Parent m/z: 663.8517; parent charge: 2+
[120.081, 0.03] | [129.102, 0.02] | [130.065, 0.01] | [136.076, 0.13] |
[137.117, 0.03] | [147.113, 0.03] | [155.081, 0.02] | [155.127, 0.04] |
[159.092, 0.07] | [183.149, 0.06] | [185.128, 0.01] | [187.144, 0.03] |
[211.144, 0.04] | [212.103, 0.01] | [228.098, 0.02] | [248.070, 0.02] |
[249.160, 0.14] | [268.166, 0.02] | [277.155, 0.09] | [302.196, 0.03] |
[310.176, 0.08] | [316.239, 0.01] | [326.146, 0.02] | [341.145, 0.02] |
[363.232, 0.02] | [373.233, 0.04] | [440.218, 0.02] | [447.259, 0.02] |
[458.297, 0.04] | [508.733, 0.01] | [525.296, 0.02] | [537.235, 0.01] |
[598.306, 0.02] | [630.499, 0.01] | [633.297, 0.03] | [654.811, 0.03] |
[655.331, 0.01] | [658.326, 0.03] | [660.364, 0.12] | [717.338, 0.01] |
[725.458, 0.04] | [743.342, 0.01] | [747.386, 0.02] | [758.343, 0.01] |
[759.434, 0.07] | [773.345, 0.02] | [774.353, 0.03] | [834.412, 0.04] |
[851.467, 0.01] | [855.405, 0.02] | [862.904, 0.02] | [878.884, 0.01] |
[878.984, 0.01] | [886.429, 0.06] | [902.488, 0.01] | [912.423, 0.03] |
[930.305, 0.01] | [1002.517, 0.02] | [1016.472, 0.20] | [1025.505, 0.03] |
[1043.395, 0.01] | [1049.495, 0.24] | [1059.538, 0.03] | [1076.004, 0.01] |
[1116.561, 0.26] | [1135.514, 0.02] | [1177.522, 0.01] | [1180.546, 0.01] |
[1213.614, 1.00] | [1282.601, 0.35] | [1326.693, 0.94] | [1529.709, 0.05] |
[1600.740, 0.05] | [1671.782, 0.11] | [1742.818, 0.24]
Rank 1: LPGGNEVGMVAFK[Label:13C(6)15N(2)] 0.99
Formula: C53[13C]6H95N13[15N]2O17S; Calculated mass: 1325.6893 Da; Precursor mass error: -0.3 ppm; Bond coverage: 10 of 12; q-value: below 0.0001; Protein match: Acetyl-CoA carboxylase 2 (ACACB, O00763); Taxon: Homo sapiens; Precursor neutral mass: 1325.689 Da; Residues the ladder does not order: N5-E6, G8-M9
Peak annotations:
  120.081 immonium F
  137.117 y1-H2O
  155.127 y1
  183.149 a2
  211.144 b2
  212.103 internal PGG
  268.166 b3
  302.196 y2
  326.146 internal PGGN
  373.233 y3
  598.306 y12-H2O^2+
  660.364 y6
  759.434 y7
  855.405 b9
  1002.517 y9
  1025.505 b11
  1059.538 y10
  1116.561 y11
  1213.614 y12
  1326.693 precursor

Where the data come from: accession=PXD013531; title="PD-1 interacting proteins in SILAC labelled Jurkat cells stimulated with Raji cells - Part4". The sample originates from Homo sapiens. The sample: strain: Jurkat T cells with heavy-labelled Raji B cells; material: PD-1-OST affinity-purified complexes from cell lysate; extract: Strep-Tactin affinity purification. Enzyme: trypsin. The instrument was Orbitrap Fusion Lumos. The peak lists were processed by MaxQuant, which moves fragments of known charge to their 1+ m/z.